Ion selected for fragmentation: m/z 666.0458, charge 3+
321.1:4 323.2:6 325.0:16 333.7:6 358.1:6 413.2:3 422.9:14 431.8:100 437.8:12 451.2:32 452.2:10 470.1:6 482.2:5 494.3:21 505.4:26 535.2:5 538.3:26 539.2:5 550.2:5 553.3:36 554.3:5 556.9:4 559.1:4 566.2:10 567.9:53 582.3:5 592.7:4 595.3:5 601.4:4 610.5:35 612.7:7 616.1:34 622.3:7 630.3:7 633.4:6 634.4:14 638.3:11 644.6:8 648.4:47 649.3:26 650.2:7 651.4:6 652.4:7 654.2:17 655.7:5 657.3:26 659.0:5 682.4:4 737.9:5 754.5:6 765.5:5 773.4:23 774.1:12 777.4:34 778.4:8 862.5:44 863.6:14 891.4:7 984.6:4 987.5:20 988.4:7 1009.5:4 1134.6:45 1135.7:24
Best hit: (tmtpro)-DEDIPLFPVQSK(tmtpro), probability 0.99
Monoisotopic mass: 1995.1174 Da; Cleavages seen: 8 of 11; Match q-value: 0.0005; From protein: ATP-dependent RNA helicase DDX24 (Ddx24, Q9ESV0); Residues: 709-720; Taxon: Mus musculus; Residues the ladder does not order: D1-I4
Ion assignments: 333.7 -> y3++ | 431.8 -> y5++ | 437.8 -> b5++ | 451.2 -> y1 | 452.2 -> y1 iso1 | 494.3 -> b6++ | 505.4 -> y6++ | 538.3 -> y2 | 539.2 -> y2 iso1 | 567.9 -> b7++ | 610.5 -> y8++ | 616.1 -> b8++ | 648.4 -> y3-H2O | 765.5 -> y4 | 773.4 -> b11++ | 777.4 -> b4 | 778.4 -> b4 iso1 | 862.5 -> y5 | 863.6 -> y5 iso1 | 987.5 -> b6 | 988.4 -> b6 iso1 | 1009.5 -> y6 | 1134.6 -> b7 | 1135.7 -> b7 iso1

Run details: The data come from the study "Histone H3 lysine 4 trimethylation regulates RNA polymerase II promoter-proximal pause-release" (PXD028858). Sampled organism(s): Mus musculus. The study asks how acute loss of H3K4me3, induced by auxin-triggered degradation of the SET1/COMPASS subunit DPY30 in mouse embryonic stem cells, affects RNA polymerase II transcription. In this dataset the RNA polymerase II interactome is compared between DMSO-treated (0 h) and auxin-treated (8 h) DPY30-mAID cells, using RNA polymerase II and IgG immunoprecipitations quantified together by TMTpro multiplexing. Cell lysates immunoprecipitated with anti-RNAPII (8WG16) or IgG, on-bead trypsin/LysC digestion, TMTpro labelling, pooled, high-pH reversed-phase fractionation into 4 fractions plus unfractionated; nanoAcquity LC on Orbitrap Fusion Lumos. Experimental condition: strain: E14 embryonic stem cells, DPY30-mAID; material: cells; extract: immunoprecipitate; mixed conditions: vehicle (DMSO) 0 h and auxin 8 h; anti-RNA polymerase II and IgG control pull-downs. Digestion enzyme: trypsin. Mass spectrometer Orbitrap Fusion Lumos, fragmentation CID. Fragments were measured at unit resolution, so match them within 0.5 m/z.